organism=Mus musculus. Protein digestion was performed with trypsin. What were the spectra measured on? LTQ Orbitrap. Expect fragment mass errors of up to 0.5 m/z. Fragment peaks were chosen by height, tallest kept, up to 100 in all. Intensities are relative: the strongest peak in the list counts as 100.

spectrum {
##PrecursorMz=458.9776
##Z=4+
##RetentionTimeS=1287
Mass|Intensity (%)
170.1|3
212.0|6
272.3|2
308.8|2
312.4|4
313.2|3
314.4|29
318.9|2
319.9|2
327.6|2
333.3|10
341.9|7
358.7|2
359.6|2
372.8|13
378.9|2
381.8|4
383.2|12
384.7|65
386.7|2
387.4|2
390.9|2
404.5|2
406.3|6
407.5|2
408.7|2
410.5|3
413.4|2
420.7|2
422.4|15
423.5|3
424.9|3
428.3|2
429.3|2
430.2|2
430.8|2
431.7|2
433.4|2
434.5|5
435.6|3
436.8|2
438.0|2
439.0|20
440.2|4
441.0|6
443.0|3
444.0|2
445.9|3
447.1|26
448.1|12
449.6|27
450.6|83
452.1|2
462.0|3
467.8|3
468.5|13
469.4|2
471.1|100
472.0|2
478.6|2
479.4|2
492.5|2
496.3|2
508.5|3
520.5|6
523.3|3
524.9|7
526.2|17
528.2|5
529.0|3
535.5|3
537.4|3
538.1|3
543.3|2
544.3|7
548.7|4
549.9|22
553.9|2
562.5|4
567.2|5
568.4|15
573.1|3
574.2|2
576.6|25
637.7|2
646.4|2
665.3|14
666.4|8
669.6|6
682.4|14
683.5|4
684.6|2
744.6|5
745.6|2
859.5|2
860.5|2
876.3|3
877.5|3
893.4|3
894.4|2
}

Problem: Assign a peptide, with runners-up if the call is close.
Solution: WATHGEPNPVNSHPQR(+6.02) [almost certain, 99%]

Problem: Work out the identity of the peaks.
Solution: 471.1 -> y8^2; 384.7 -> y10^3; 314.4 -> y8^3; 576.6 -> y10^2; 549.9 -> y15^3; 526.2 -> y14^3 or y4-NH3; 422.4 -> y7^2; 682.4 -> b6; 372.8 -> y6^2; 406.3 -> y3; 683.5 -> b6 13C; 893.4 -> b8; 543.3 -> y4; 407.5 -> y3 13C; 894.4 -> b8 13C

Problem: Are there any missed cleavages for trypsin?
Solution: Zero missed sites.

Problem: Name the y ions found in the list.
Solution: y3, y4, y6, y7, y8, y10 and y15.